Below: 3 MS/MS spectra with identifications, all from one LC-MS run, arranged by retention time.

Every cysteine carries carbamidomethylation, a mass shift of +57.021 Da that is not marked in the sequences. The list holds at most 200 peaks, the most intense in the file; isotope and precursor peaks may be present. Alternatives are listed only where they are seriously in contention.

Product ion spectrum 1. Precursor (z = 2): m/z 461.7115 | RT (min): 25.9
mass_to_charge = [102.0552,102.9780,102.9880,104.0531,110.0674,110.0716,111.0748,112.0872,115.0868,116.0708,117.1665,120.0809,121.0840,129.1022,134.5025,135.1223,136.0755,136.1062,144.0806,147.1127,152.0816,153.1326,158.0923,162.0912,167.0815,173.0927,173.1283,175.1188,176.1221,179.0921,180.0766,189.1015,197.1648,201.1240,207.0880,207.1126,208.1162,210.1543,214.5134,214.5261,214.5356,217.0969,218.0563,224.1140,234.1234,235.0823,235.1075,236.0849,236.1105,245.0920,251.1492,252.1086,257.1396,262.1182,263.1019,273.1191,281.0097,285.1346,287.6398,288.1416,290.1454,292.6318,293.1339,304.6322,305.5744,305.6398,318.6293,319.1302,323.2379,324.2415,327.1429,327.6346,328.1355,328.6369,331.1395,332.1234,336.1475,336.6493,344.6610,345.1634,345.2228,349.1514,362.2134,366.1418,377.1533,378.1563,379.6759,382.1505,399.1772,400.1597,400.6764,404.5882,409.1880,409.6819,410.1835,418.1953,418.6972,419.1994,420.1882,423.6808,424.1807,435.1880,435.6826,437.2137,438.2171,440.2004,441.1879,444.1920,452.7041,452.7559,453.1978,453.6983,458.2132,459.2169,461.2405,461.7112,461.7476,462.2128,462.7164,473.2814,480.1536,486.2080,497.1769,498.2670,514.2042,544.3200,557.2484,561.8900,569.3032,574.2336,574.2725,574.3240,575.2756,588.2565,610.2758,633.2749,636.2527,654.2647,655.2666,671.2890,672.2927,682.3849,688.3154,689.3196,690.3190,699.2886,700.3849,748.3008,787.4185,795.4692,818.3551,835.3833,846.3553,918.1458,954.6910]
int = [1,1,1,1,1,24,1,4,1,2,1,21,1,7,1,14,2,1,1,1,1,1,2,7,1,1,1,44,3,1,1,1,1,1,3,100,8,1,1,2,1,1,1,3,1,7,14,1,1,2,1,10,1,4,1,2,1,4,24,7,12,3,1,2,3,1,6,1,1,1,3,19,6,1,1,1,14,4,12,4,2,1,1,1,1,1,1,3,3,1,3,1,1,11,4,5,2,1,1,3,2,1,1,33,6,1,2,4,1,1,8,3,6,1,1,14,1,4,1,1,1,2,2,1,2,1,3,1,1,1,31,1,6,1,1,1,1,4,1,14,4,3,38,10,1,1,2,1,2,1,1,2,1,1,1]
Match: SFNHFDR
Estimated probability: 99%
Monoisotopic mass: 921.4093 Da
Intensity explained: 77%
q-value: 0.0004
Termini: one end was not made by the enzyme
Identified fragments: 175.1188 y1, 290.1454 y2, 437.2137 y3, 574.2725 y4, 287.6398 y4^2+, 688.3154 y5, 344.6610 y5^2+, 835.3833 y6, 418.1953 y6^2+, 235.1075 b2, 349.1514 b3, 486.2080 b4, 633.2749 b5, 748.3008 b6, 158.0923 y1-NH3, 273.1191 y2-NH3, 420.1882 y3-NH3, 557.2484 y4-NH3, 671.2890 y5-NH3, 336.1475 y5-NH3^2+, 818.3551 y6-NH3, 409.1880 y6-H2O^2+, 409.6819 y6-NH3^2+, 217.0969 b2-H2O, 331.1395 b3-H2O, 332.1234 b3-NH3, 366.1418 b6-NH3^2+, 207.1126 a2, 458.2132 a4, 452.7041 p-H2O^2+, 453.1978 p-NH3^2+, 461.7112 p^2+, 224.1140 int. NH-CO, 234.1234 int. FN-CO, 252.1086 int. NH, 257.1396 int. HF-CO, 262.1182 int. FN, 263.1019 int. FD, 285.1346 int. HF, 399.1772 int. FNH, 400.1597 int. HFD, 514.2042 int. NHFD, 110.0716 Imm-H, 112.0872 Imm-R-NH3, 120.0809 Imm-F, 111.0748 Imm-H 13C, 121.0840 Imm-F 13C, 176.1221 y1 13C, 208.1162 a2 13C, 236.1105 b2 13C, 288.1416 y4^2+ 13C, 336.6493 y5-NH3^2+ 13C, 345.1634 y5^2+ 13C, 410.1835 y6-NH3^2+ 13C, 418.6972 y6^2+ 13C, 419.1994 y6^2+ 13C2, 438.2171 y3 13C, 453.6983 p-NH3^2+ 13C, 459.2169 a4 13C, 462.2128 p^2+ 13C, 462.7164 p^2+ 13C2, 575.2756 y4 13C, 672.2927 y5-NH3 13C, 689.3196 y5 13C, 690.3190 y5 13C2

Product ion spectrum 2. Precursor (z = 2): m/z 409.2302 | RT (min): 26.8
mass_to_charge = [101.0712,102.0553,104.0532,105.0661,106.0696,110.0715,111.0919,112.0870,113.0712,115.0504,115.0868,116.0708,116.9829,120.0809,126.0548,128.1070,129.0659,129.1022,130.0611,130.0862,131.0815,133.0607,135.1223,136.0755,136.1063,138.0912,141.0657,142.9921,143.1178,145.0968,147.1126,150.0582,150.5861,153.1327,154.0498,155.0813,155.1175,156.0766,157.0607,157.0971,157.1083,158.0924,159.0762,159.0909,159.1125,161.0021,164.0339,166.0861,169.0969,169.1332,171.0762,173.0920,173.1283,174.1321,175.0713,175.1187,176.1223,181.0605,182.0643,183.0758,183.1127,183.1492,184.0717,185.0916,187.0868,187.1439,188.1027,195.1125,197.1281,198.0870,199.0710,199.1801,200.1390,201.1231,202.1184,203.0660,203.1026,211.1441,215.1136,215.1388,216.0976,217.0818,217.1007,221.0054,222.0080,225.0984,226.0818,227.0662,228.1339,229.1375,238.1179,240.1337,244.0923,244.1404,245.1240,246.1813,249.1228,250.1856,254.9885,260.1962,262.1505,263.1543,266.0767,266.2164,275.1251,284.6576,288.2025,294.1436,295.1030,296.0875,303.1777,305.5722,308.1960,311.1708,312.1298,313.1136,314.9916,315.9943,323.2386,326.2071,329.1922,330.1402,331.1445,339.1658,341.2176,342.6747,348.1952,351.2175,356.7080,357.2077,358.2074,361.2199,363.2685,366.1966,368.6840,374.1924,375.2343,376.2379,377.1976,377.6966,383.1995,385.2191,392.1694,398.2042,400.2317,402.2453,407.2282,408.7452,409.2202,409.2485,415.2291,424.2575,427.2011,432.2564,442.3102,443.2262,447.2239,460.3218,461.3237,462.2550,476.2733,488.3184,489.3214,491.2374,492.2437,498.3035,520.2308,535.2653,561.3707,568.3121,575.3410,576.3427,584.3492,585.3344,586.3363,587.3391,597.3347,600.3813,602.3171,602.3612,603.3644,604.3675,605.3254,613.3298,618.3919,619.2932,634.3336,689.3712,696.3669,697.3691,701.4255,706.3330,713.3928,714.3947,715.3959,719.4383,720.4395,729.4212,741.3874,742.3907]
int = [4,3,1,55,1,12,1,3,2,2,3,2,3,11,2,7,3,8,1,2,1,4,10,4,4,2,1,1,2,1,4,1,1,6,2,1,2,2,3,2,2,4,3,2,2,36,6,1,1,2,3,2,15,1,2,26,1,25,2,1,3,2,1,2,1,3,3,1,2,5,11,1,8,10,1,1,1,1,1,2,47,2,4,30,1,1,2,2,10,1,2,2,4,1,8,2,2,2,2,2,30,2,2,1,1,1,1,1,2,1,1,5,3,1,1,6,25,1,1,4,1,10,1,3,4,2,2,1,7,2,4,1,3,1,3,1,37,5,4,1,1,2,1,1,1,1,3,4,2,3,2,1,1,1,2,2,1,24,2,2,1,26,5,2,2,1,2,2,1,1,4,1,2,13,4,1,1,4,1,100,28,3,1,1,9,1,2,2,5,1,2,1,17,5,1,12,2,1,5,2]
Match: SQNLISR
Estimated probability: 99%
Monoisotopic mass: 816.4454 Da
Intensity explained: 47%
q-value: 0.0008
Termini: one end was not made by the enzyme
Identified fragments: 175.1187 y1, 262.1505 y2, 375.2343 y3, 488.3184 y4, 602.3612 y5, 216.0976 b2, 330.1402 b3, 443.2262 b4, 157.1083 y1-H2O, 158.0924 y1-NH3, 244.1404 y2-H2O, 245.1240 y2-NH3, 358.2074 y3-NH3, 584.3492 y5-H2O, 585.3344 y5-NH3, 713.3928 y6-NH3, 356.7080 y6-H2O^2+, 198.0870 b2-H2O, 199.0710 b2-NH3, 312.1298 b3-H2O, 313.1136 b3-NH3, 188.1027 a2, 415.2291 a4, 173.1283 int. IS-CO, 183.1127 int. IS-H2O, 200.1390 int. NL-CO, 201.1231 int. IS, 228.1339 int. NL, 341.2176 int. NLI, 101.0712 Imm-Q, 112.0870 Imm-R-NH3, 174.1321 int. IS-CO 13C, 176.1223 y1 13C, 217.1007 b2 13C, 229.1375 int. NL 13C, 263.1543 y2 13C, 331.1445 b3 13C, 357.2077 y6-H2O^2+ 13C, 376.2379 y3 13C, 489.3214 y4 13C, 586.3363 y5-NH3 13C, 587.3391 y5-NH3 13C2, 603.3644 y5 13C, 604.3675 y5 13C2, 714.3947 y6-NH3 13C, 715.3959 y6-NH3 13C2

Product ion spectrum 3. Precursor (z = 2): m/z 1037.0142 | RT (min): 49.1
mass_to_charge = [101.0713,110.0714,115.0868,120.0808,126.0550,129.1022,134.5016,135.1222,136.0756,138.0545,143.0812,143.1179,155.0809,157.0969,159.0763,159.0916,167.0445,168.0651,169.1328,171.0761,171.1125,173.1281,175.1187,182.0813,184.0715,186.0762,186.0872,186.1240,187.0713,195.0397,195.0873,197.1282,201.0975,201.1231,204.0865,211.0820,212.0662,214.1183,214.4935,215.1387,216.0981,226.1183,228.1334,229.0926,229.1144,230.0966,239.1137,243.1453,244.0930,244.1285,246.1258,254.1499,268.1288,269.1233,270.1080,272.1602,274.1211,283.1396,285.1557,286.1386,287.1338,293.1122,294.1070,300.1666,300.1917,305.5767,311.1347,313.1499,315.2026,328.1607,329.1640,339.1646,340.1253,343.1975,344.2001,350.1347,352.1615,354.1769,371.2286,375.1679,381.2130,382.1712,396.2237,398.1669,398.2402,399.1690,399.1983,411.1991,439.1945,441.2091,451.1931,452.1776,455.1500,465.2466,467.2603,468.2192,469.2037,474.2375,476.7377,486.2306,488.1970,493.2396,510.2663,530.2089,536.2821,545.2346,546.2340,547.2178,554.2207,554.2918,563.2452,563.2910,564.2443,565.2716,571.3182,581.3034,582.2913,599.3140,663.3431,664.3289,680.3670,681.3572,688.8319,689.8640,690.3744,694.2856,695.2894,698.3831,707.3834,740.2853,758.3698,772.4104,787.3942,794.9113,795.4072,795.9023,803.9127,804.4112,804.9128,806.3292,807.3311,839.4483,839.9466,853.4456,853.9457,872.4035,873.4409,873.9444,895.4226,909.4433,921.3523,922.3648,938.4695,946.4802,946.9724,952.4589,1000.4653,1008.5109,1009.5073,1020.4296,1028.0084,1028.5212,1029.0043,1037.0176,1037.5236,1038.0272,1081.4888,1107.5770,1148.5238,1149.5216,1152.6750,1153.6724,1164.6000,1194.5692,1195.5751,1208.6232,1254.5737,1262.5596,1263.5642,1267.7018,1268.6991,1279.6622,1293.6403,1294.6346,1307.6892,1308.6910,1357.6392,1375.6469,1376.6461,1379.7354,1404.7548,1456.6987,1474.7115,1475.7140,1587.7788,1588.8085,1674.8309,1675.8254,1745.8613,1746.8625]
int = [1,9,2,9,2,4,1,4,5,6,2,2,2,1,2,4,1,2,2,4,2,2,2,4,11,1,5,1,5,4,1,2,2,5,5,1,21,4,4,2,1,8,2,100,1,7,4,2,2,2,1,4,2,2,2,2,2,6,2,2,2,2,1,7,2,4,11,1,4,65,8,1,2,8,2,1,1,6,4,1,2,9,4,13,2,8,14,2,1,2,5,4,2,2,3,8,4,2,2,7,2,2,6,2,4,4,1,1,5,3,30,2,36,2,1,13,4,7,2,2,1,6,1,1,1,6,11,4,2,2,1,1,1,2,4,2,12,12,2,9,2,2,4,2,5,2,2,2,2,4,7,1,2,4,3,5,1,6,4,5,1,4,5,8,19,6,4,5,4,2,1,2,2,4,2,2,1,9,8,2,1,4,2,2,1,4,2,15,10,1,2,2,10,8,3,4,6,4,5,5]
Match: NNVASLVINKVDHSDVGEY
Estimated probability: 99%
Monoisotopic mass: 2072.0174 Da
Intensity explained: 60%
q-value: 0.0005
Termini: one end was not made by the enzyme
Identified fragments: 182.0813 y1, 806.3292 y7, 921.3523 y8, 1020.4296 y9, 1148.5238 y10, 1262.5596 y11, 1375.6469 y12, 1474.7115 y13, 1674.8309 y15, 1745.8613 y16, 873.4409 y16^2+, 229.0926 b2, 328.1607 b3, 399.1983 b4, 486.2306 b5, 599.3140 b6, 698.3831 b7, 1152.6750 b11, 1267.7018 b12, 1404.7548 b13, 803.9127 b15^2+, 853.4456 b16^2+, 946.4802 b18^2+, 293.1122 y2-H2O, 350.1347 y3-H2O, 1357.6392 y12-H2O, 1456.6987 y13-H2O, 211.0820 b2-H2O, 212.0662 b2-NH3, 311.1347 b3-NH3, 382.1712 b4-NH3, 468.2192 b5-H2O, 469.2037 b5-NH3, 581.3034 b6-H2O, 582.2913 b6-NH3, 680.3670 b7-H2O, 681.3572 b7-NH3, 1588.8085 b15-H2O, 794.9113 b15-H2O^2+, 795.4072 b15-NH3^2+, 201.0975 a2, 300.1666 a3, 571.3182 a6, 1028.0084 p-H2O^2+, 1037.0176 p^2+, 129.1022 int. VG-CO, 143.1179 int. VA-CO, 157.0969 int. VG, 159.0763 int. AS, 171.1125 int. VA, 173.1281 int. SL-CO, 186.1240 int. NV-CO, 187.0713 int. GE, 201.1231 int. SL, 214.1183 int. NV, 228.1334 int. IN, 243.1453 int. NK, 254.1499 int. ASL-H2O, 268.1288 int. VGE-H2O, 272.1602 int. ASL, 285.1557 int. NVA, 286.1386 int. VGE, 300.1917 int. SLV, 340.1253 int. DHS, 343.1975 int. KVD, 352.1615 int. VDH, 371.2286 int. VASL, 439.1945 int. VDHS, 455.1500 int. DHSD, 110.0714 Imm-H, 136.0756 Imm-Y, 230.0966 b2 13C, 329.1640 b3 13C, 344.2001 int. KVD 13C, 795.9023 b15-NH3^2+ 13C, 804.4112 b15^2+ 13C, 804.9128 b15^2+ 13C2, 807.3311 y7 13C, 873.9444 y16^2+ 13C, 1037.5236 p^2+ 13C, 1038.0272 p^2+ 13C2, 1149.5216 y10 13C, 1153.6724 b11 13C, 1263.5642 y11 13C, 1268.6991 b12 13C, 1376.6461 y12 13C, 1475.7140 y13 13C, 1675.8254 y15 13C, 1746.8625 y16 13C

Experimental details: Sample from Mus musculus. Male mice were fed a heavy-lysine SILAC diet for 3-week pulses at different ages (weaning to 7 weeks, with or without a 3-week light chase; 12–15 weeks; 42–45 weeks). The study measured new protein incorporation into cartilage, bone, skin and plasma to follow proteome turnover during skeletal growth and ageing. Recorded for this sample: treatment: pulsed SILAC heavy lysine diet. Enzymatic digestion was performed using trypsin. The fragmentation method was HCD.